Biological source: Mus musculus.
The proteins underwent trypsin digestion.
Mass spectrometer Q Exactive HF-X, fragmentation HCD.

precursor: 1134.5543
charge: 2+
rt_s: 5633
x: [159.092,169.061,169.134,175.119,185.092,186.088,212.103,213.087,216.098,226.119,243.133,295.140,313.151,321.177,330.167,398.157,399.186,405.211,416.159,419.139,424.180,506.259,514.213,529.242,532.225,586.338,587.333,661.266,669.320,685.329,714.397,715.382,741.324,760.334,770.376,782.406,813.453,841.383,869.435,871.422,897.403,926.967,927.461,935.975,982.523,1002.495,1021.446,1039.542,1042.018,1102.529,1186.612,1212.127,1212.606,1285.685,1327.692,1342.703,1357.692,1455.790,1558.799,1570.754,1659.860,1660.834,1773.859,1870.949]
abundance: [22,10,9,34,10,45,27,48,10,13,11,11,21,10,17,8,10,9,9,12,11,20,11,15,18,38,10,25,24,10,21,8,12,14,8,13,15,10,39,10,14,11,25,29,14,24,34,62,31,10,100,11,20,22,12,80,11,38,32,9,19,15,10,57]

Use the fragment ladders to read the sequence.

The precursor appears at m/z 1134.5543 with charge 2+; its neutral mass is 2267.094 Da.

y series, read from the C-terminus, beginning at water plus a proton (19.018):
y1 175.119: +156.101 = R
y3 405.211: +230.092 = possibly E + T, or M + V
y4 506.259: +101.048 = T
y5 669.320: +163.061 = Y
y6 782.406: +113.086 = L/I
y7 869.435: +87.029 = S
y8 982.523: +113.088 = L/I
y9 1039.542: +57.019 = G
y10 1186.612: +147.070 = F
y11 1285.685: +99.073 = V
y12 1342.703: +57.018 = G
y13 1455.790: +113.087 = L/I
y14 1558.799: +103.009 = C
y15 1659.860: +101.061 = T
y17 1870.949: +211.089 = possibly N + P
Difference between MH+ and the last y ion: 397.15 = a stretch of undetermined residues

Result: [397.15][211.089]TCLGVFGLSLYT[230.092]R, incomplete where a mass is shown. L is written for L/I.

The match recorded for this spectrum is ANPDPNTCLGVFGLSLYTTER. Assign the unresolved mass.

- ANPD: calculated 397.160, observed 397.15
- PN: calculated 211.096, observed 211.089
- TE: calculated 230.090, observed 230.092
Its calculated mass is 2267.089 Da, and the precursor gives 2267.094.

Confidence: 99%
Matched peaks:
169.06 → b2-NH3
175.12 → y1
185.09 → internal PD-CO
186.09 → b2
212.10 → internal NP
213.09 → internal PD
216.10 → internal NT
295.14 → internal PNT-H2O
313.15 → internal PNT
405.21 → y3
416.16 → internal PNTC
424.18 → internal NPDP
506.26 → y4
529.24 → internal PNTCL
669.32 → y5
782.41 → y6
869.44 → y7
926.97 → y17-H2O^2+
927.46 → y17-NH3^2+
935.98 → y17^2+
982.52 → y8
1039.54 → y9
1042.02 → y19^2+
1186.61 → y10
1285.69 → y11
1342.70 → y12
1455.79 → y13
1558.80 → y14
1659.86 → y15
1870.95 → y17